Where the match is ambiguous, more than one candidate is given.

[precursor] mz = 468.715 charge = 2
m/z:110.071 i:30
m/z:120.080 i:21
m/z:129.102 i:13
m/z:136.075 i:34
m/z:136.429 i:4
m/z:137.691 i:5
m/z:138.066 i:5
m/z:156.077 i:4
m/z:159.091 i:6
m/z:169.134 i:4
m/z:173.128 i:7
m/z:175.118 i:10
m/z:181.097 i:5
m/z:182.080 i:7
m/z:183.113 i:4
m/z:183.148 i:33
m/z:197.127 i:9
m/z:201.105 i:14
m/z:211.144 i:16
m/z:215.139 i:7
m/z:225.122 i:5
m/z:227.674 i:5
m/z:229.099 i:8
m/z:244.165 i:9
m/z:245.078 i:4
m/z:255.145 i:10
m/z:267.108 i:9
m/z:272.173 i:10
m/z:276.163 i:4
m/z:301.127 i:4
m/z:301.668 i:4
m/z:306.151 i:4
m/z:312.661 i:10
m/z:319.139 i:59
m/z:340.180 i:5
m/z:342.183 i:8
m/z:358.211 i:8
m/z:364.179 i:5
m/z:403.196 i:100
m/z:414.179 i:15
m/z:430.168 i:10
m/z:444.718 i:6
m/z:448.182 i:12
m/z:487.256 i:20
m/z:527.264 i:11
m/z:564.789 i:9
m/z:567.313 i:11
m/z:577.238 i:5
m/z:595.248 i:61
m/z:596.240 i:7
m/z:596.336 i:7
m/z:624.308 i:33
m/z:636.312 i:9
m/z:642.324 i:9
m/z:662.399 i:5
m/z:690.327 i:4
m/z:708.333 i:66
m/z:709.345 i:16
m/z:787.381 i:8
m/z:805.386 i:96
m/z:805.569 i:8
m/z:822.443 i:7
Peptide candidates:
1. MPLFEHY 99%
Mods: none; Elemental formula: C45H61N9O11S; Backbone bonds with an ion: 6 of 6; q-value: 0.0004; Source protein: Cytosol aminopeptidase (LAP3, P28838); Position in protein: 432-438; Species: Homo sapiens
Peak annotations: y6^2 (403.196), y6 (805.386), y5 (708.333), y4 (595.248), y2 (319.139), immonium Y (136.075), int. PLFEH (624.308), int. PL-CO (183.148), immonium H (110.071), immonium F (120.080), int. PLFE (487.256), int. PL (211.144), int. FEH (414.179), a2 (201.105), y3 (448.182), y3-H2O (430.168), int. EH (267.108), y6-H2O (787.381), int. PLF (358.211), b2 (229.099), b3 (342.183), y1 (182.080), y4-H2O (577.238), y5-H2O (690.327), y2-H2O (301.127)

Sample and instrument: The sample was obtained from Homo sapiens. Proteomic analysis of colon biopsy tissue from ulcerative colitis patients, comparing responders and non-responders to infliximab, and severe versus mild disease without infliximab history. The aim is to identify candidate drug targets and predictors of non-response to infliximab. The proteins were cleaved with trypsin. Instrument and fragmentation method: Orbitrap Exploris 480, HCD.